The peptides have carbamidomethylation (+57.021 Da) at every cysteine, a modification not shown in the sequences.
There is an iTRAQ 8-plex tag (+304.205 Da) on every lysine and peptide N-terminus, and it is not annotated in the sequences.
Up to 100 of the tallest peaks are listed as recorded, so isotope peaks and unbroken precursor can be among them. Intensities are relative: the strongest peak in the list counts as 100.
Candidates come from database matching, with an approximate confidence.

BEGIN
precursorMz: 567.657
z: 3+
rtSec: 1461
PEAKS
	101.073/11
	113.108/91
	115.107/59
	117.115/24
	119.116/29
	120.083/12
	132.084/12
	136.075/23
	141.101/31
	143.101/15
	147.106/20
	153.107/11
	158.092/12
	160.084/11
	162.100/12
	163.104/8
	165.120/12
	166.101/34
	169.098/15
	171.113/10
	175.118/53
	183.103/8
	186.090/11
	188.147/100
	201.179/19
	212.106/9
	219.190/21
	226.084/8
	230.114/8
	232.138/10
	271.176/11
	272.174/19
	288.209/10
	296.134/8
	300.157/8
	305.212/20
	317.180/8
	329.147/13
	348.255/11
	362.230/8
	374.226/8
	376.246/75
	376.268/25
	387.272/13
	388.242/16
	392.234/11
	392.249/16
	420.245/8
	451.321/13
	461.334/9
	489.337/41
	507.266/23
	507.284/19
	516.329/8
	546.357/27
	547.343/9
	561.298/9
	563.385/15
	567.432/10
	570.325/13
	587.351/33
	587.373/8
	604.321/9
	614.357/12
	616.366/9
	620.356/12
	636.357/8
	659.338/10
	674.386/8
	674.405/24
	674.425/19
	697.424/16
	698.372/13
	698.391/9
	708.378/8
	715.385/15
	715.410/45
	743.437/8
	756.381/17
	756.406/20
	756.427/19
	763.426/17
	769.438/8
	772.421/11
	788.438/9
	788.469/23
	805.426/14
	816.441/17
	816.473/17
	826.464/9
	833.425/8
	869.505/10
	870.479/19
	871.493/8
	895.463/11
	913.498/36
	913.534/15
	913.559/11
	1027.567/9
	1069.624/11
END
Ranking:
  ALGQNPTQAEVLR	99%
Modifications: only the fixed ones | Molecular formula: C66[13C]7H125N22[15N]O23 | Calculated mass: 1699.9524 Da | Matched intensity: 41% | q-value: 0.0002 | From protein: Myosin light chain 3 (MYL3, A0ABI8AJM9) | Neutral mass: 1699.949 Da
Fragment ions:
101.073	imm Q
113.108	reporter
115.107	reporter
117.115	reporter
119.116	reporter
158.092	y1-NH3+
175.118	y1+
271.176	y2-NH3+
300.157	internal AEV
305.212	cleaved tag
329.147	internal QAE
348.255	a1+
376.246	b1+
387.272	y3+
461.334	a2+
489.337	b2+
546.357	b3+
570.325	y5-NH3+
587.351	y5+
674.405	b4+
698.391	y6-NH3+
715.410	y6+
788.469	b5+
816.473	y7+
913.498	y8+
1027.567	y9+

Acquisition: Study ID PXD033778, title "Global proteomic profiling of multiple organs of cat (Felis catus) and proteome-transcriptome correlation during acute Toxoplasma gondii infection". The biological source of the sample is Felis catus. The sample: time: 7 days post-infection. Peptides were generated by digestion with trypsin. The instrument used was TripleTOF 5600.